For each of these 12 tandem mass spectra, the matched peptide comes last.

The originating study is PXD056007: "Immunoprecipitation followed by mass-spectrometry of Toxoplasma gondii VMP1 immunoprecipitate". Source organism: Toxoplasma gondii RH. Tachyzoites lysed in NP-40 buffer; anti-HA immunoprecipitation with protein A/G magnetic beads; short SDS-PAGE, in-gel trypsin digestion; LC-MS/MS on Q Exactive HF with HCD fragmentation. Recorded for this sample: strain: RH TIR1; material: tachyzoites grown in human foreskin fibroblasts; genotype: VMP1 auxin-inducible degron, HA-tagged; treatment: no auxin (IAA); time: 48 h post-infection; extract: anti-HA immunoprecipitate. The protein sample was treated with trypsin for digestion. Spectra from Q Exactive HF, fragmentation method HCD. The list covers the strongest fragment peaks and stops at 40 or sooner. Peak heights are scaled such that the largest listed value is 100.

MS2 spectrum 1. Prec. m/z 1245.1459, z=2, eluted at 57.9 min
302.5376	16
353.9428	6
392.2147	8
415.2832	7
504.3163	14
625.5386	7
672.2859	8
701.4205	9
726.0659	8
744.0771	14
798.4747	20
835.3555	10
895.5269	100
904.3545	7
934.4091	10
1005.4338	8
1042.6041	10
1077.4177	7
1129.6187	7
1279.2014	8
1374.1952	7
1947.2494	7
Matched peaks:
392.2147,y4
701.4205,y7 +PLV
798.4747,y8 +P
895.5269,y9 +P
1042.6041,y10 +F
1129.6187,y11 +S
672.2859,b7
835.3555,b8 +Y
934.4091,b9 +V
1005.4338,b10 +A
504.3163,internal PPPLV
Putative IDs:
#1 ADEDVAAYVAELLSFPPPLVSTGK: 90%
PTMs: none
Formula: C114H177N25O37
Mass error: +1.4 ppm
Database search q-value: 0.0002

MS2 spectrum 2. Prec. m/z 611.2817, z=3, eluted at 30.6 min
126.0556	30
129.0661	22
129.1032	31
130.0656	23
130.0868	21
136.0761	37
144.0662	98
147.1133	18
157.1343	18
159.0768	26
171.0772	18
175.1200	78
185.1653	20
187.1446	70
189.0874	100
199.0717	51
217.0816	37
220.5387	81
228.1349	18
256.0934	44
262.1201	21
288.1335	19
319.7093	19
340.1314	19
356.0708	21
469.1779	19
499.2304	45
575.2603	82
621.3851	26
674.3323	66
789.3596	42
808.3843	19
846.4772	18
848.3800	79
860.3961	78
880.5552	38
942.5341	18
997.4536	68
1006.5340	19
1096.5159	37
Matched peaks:
175.1200,y1 +R
575.2603,y5
288.1335,y5++
674.3323,y6 +V
789.3596,y7 +D
860.3961,y8 +A
997.4536,y9 +H
499.2304,y9++
1096.5159,y10 +V
808.3843,y15++
217.0816,b2 +DT
199.0717,b2-H2O
256.0934,b3-H2O
189.0874,a2
159.0768,internal TG
Putative IDs:
#1 DTGSEFVVHADVPGMDR: 99%
PTMs: none
Formula: C77H118N22O28S
Mass error: +1.4 ppm
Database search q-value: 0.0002

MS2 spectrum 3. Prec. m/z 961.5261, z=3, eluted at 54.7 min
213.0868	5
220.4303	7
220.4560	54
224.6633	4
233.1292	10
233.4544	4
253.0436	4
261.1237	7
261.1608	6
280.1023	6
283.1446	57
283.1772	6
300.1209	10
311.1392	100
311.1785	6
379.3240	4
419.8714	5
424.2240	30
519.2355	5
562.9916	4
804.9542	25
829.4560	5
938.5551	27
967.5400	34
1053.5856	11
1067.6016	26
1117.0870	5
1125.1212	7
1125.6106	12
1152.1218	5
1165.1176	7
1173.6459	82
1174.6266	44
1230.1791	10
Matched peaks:
938.5551,y8
1053.5856,y9 +D
804.9542,y14++
967.5400,y17++ +PLD
1067.6016,y19++ +SL
1125.1212,y20++ +D
1173.6459,y21++ +P
1230.1791,y22++ +L
311.1392,b2 +YF
424.2240,b3 +I
1165.1176,y21-NH3++
283.1446,a2
213.0868,internal PD
261.1608,internal FI
300.1209,internal PDS
Putative IDs:
#1 YFILPDSLPLDTLLIDDTPLQRPAR: 90%
PTMs: none
Formula: C133H212N32O39
Mass error: -0.9 ppm
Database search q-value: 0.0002

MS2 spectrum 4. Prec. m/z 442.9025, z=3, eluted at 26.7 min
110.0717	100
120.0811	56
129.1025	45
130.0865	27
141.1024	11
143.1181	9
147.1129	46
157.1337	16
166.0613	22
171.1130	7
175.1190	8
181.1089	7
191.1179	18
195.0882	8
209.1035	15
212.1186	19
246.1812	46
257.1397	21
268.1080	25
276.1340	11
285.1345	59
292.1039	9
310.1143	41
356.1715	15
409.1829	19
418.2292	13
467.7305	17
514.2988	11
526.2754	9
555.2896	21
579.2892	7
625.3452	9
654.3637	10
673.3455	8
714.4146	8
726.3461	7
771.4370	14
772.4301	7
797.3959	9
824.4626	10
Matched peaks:
147.1129,y1 +K
246.1812,y2 +V
181.1089,y3++ +D
418.2292,y4 +G
555.2896,y5 +H
824.4626,y8 +GLV
285.1345,b2 +FH
356.1715,b3 +A
673.3455,b6 +FGL
129.1025,y1-H2O
130.0865,y1-NH3
257.1397,a2
143.1181,internal GL-CO
171.1130,internal GL
195.0882,internal HG
209.1035,internal HA
276.1340,internal AFG
310.1143,internal HGD
409.1829,internal VHGD
110.0717,imm H
120.0811,imm F
Putative IDs:
#1 FHAFGLVHGDVK: 99%
PTMs: none
Formula: C63H91N17O15
Mass error: -1.8 ppm
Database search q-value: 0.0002

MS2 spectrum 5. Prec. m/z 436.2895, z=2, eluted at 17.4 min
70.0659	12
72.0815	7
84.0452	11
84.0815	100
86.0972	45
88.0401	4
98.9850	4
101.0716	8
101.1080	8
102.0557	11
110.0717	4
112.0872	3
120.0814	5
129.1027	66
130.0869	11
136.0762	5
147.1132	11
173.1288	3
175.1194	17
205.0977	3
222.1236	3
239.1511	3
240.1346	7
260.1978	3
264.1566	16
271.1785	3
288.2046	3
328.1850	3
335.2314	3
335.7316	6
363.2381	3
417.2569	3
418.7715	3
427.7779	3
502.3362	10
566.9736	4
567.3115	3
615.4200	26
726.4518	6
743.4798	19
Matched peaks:
175.1194,y1 +R
288.2046,y2 +L
502.3362,y4 +TL
615.4200,y5 +L
743.4798,y6 +Q
271.1785,y2-NH3
726.4518,y6-NH3
363.2381,y6-H2O++
239.1511,b2-H2O
240.1346,b2-NH3
101.1080,a1
427.7779,precursor-NH3++
84.0452,imm Q-NH3
84.0815,imm K-NH3
86.0972,imm L/I
101.0716,imm Q
112.0872,imm R-NH3
Putative IDs:
#1 KQLTLLR: 98%
PTMs: none
Formula: C39H74N12O10
Mass error: -0.7 ppm
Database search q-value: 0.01

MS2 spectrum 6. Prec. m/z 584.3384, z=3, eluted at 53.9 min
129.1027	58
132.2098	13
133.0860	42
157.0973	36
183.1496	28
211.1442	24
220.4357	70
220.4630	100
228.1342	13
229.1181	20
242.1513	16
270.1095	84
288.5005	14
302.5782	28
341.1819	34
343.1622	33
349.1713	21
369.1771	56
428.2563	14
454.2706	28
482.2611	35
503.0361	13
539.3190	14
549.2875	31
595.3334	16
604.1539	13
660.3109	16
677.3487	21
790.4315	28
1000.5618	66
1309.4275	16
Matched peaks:
349.1713,y3 +SDK
549.2875,y5 +SI
677.3487,y6 +Q
790.4315,y7 +L
1000.5618,y9 +PL
157.0973,b2 +GV
129.1027,a2
270.1095,internal PGD
369.1771,internal PGDV
482.2611,internal PGDVL
539.3190,internal PLLQS
Putative IDs:
#1 GVLPGDVLPLLQSISDK: 90%
PTMs: none
Formula: C79H135N19O25
Mass error: +3.3 ppm
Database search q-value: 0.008

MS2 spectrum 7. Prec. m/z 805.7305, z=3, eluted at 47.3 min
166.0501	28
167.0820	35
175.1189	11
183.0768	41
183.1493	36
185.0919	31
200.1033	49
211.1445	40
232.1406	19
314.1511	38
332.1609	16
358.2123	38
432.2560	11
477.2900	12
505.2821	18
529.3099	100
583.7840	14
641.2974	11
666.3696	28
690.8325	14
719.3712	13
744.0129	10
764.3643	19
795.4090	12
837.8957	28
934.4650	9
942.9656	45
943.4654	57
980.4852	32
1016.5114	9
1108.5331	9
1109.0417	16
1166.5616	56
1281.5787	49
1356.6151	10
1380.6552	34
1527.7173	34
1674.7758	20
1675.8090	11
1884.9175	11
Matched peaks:
175.1189,y1 +R
232.1406,y2 +G
432.2560,y4 +SL
529.3099,y5 +P
666.3696,y6 +H
795.4090,y7 +E
980.4852,y9 +GQ
1166.5616,y11 +GE
583.7840,y11++
1281.5787,y12 +D
641.2974,y12++
1380.6552,y13 +V
690.8325,y13++
1527.7173,y14 +F
764.3643,y14++
1674.7758,y15 +F
837.8957,y15++
1884.9175,y17 +PL
942.9656,y17++
1016.5114,y18++ +F
1108.5331,y20++ +PS
200.1033,b2 +AQ
934.4650,y17-NH3++
183.0768,b2-NH3
167.0820,internal PS-H2O
183.1493,internal PL-CO
185.0919,internal PS
211.1445,internal PL
314.1511,internal PSF-H2O
332.1609,internal PSF
358.2123,internal FPL
505.2821,internal FPLF
943.4654,y17++ iso1
1109.0417,y20++ iso1
Putative IDs:
#1 AQPSFPLFFVDGEGQEHPSLGR: 99%
PTMs: none
Formula: C110H159N29O33
Mass error: +1.7 ppm
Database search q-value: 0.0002

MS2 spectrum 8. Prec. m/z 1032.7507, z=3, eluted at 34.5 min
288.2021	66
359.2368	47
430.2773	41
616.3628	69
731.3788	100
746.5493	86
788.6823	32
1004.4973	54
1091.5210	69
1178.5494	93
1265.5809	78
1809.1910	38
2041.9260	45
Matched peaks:
288.2021,y2 +LR
359.2368,y3 +A
430.2773,y4 +A
616.3628,y5 +W
731.3788,y6 +D
1004.4973,y8 +C(cam)I
1091.5210,y9 +S
1178.5494,y10 +S
1265.5809,y11 +S
Putative IDs:
#1 GGLQGC(cam)TC(cam)GANSSSC(cam)SC(cam)SSSSC(cam)IDWAALR: 90%
PTMs: carbamidomethylation on C6, carbamidomethylation on C8, carbamidomethylation on C15, carbamidomethylation on C17 and carbamidomethylation on C22
Formula: C118H190N40O48S5
Mass error: +1.4 ppm
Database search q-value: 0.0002

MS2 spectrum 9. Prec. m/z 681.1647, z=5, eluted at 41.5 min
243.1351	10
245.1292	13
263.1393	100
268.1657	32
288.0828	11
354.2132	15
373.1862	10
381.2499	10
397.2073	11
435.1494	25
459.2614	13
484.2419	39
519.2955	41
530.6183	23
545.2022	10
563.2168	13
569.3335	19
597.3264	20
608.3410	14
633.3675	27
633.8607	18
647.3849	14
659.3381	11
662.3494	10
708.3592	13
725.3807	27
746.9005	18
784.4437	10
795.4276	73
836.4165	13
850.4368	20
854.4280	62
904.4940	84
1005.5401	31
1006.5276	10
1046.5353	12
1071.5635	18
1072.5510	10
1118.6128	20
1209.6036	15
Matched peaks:
519.2955,y4
647.3849,y5 +K
784.4437,y6 +H
1046.5353,y8 +DF
1209.6036,y9 +Y
746.9005,y12++ +GLL
795.4276,y13++ +P
530.6183,y13+++
569.3335,b5
633.3675,b12++
850.4368,b16++
268.1657,internal LPG
288.0828,internal GDD
354.2132,internal KPQ
373.1862,internal PFQ
381.2499,internal LPGL
435.1494,internal FGDD
659.3381,internal PGLLYD
Putative IDs:
#1 SKPQKPVTATVQFGDDLPGLLYDFHKPFQK: 90%
PTMs: none
Formula: C159H241N39O44
Mass error: +1.5 ppm
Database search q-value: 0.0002

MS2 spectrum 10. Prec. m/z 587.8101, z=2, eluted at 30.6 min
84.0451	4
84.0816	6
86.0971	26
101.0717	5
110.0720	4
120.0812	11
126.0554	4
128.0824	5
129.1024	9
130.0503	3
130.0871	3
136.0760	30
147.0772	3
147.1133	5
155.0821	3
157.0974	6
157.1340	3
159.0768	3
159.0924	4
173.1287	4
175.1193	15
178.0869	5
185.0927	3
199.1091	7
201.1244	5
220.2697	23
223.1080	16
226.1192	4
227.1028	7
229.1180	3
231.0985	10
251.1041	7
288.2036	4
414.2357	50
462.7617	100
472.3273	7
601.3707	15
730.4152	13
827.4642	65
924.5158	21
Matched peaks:
175.1193,y1 +R
288.2036,y2 +L
472.3273,y4 +AI
601.3707,y5 +E
730.4152,y6 +E
827.4642,y7 +P
414.2357,y7++
924.5158,y8 +P
462.7617,y8++
251.1041,b2 +YS
223.1080,a2
157.0974,internal SP-CO
185.0927,internal SP
199.1091,internal PE-CO
227.1028,internal PE
84.0451,imm E-H2O
86.0971,imm L/I
136.0760,imm Y
Putative IDs:
#1 YSPPEEAILR: 99%
PTMs: none
Formula: C53H83N13O17
Mass error: +2.3 ppm
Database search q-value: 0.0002

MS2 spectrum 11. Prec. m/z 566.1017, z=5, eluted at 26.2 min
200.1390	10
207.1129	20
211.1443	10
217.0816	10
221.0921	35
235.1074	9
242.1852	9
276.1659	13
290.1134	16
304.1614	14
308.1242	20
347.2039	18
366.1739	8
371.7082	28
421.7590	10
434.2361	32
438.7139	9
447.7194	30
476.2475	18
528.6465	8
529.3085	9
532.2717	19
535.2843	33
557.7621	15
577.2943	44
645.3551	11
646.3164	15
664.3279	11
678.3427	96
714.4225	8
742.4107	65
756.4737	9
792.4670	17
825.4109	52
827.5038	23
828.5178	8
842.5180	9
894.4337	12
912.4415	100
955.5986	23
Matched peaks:
276.1659,y2 +TR
347.2039,y3 +A
434.2361,y4 +S
535.2843,y5 +T
664.3279,y6 +E
242.1852,b2 +LK
646.3164,y6-H2O
Putative IDs:
#1 LKSEAPLEETGKPKPEVDTLETSATR: 90%
PTMs: none
Formula: C121H204N32O45
Mass error: +2.2 ppm
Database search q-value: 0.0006

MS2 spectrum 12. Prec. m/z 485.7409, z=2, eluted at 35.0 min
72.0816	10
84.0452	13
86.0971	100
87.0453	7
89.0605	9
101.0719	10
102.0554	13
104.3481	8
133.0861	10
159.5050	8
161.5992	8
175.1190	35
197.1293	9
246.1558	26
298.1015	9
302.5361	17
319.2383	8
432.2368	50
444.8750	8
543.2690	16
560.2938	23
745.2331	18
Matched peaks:
175.1190,y1 +R
246.1558,y2 +A
432.2368,y3 +W
560.2938,y4 +Q
298.1015,b3 +(pyro)-QGE
543.2690,y4-NH3
84.0452,a1
86.0971,imm L/I
101.0719,imm Q
102.0554,imm E
Putative IDs:
#1 (pyro)-QGELQWAR: 99%
PTMs: cyclisation to pyroglutamate on the N-terminus
Formula: C43H63N13O13
Mass error: +0.4 ppm
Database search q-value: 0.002